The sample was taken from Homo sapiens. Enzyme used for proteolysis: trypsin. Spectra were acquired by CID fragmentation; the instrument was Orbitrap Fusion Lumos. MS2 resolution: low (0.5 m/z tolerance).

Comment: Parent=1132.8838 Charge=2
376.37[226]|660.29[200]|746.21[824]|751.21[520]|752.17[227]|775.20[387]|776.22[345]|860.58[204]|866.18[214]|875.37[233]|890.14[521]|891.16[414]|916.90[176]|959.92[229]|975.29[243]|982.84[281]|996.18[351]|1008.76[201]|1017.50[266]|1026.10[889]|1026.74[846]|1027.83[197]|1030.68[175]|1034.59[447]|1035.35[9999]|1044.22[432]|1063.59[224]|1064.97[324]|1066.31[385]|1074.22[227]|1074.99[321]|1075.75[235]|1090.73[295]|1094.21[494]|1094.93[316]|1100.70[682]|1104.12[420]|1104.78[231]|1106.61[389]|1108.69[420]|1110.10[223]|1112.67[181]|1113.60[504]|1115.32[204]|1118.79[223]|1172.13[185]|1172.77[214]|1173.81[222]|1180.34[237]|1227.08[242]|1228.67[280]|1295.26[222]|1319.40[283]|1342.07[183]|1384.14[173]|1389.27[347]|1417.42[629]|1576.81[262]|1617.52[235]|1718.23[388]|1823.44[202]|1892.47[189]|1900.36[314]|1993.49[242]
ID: (tmt)-DWEDDS(ph)DEDMS(ph)NFDR
Chance of being right: 90%
Mods: a TMT 6/10/11-plex tag on the N-terminus, phosphorylation on S6 and phosphorylation on S11; Error: +1.6 ppm; Explained intensity: 9%; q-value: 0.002; Species: Homo sapiens; Neutral mass: 2263.753 Da
Peak identities: 660.29 -> b3+ | 746.21 -> y11++ | 751.21 -> y6-H3PO4+ | 752.17 -> y6-H3PO4+ M+1 | 775.20 -> b4+ | 866.18 -> y7-H3PO4+ | 1074.22 -> b7-H3PO4+